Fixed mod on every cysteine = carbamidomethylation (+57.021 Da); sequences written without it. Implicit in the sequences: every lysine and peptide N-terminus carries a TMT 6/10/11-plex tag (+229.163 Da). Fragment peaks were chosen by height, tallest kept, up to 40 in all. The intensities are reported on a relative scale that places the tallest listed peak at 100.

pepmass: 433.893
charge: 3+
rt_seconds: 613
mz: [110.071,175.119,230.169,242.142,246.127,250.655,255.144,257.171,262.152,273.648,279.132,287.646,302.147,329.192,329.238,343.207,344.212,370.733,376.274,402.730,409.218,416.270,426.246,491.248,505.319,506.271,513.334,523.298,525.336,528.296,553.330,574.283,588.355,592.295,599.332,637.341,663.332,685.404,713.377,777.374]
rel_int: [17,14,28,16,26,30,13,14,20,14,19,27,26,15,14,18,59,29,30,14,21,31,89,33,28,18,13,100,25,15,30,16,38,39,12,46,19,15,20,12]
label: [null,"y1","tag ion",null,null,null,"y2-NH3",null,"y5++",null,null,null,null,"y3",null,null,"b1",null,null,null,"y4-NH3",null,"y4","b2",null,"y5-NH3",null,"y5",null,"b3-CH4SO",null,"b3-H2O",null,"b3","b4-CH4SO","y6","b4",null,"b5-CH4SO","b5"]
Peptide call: NM(+15.99)TANPPGPR, firm, 99%
Calculated monoisotopic mass: 1298.6604 Da; Intensity explained: 55%; Cleavages seen: 8 of 9; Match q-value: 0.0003; Measured neutral mass: 1298.657 Da; Order taken from the database: G8-P9

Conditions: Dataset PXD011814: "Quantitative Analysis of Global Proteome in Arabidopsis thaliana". The sample is from Arabidopsis thaliana. Sample conditions: material: seedling. Digest: trypsin. Instrument: Q Exactive; fragmentation: HCD.